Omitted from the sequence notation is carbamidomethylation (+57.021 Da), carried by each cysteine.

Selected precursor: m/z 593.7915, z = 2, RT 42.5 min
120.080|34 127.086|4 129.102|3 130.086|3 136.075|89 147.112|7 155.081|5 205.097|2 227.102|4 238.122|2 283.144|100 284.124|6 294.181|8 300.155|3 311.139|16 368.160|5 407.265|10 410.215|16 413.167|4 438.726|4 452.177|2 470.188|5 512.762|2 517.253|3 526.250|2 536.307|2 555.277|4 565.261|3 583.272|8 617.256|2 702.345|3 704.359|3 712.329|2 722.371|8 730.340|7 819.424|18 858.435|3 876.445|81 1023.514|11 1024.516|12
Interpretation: YFGPEGELFK
Match confidence: near certain, 99%
Modified residues: none | Chemical formula: C58H79N11O16 | Explained intensity: 91% | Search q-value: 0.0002 | Stretches of unproven order: E5-G6
Assigned peaks: 120.080 [imm. F] | 127.086 [int(GP-CO)] | 129.102 [y1-H2O] | 130.086 [y1-NH3] | 136.075 [imm. Y] | 147.112 [y1] | 155.081 [int(GP)] | 205.097 [int(FG)] | 227.102 [int(PE)] | 283.144 [a2] | 284.124 [int(GPE)] | 294.181 [y2] | 300.155 [int(GEL)] | 311.139 [b2] | 368.160 [b3] | 407.265 [y3] | 410.215 [y7(2+)] | 413.167 [int(PEGE)] | 438.726 [y8(2+)] | 526.250 [int(PEGEL)] | 536.307 [y4] | 704.359 [y6-H2O] | 722.371 [y6] | 819.424 [y7] | 858.435 [y8-H2O] | 876.445 [y8] | 1023.514 [y9] | 1024.516 [y9 M+1]

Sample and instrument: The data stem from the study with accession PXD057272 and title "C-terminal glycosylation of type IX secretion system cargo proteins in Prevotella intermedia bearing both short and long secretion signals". Organism(s): Prevotella intermedia ATCC 25611 = DSM 20706. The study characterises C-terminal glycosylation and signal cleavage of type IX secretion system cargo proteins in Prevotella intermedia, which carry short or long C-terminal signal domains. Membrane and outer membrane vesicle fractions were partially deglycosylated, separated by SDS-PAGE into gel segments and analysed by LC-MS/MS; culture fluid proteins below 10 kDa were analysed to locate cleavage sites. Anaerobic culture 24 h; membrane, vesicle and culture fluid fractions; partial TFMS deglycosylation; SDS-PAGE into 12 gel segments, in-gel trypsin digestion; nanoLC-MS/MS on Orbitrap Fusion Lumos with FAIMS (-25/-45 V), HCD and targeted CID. Experimental condition: strain: ATCC 25611; medium: brain-heart infusion and tryptic soy broth with hemin, vitamin K and cysteine; time: 24 h growth. Enzyme used for proteolysis: trypsin. Fragmentation by HCD; spectra measured on Orbitrap Fusion Lumos.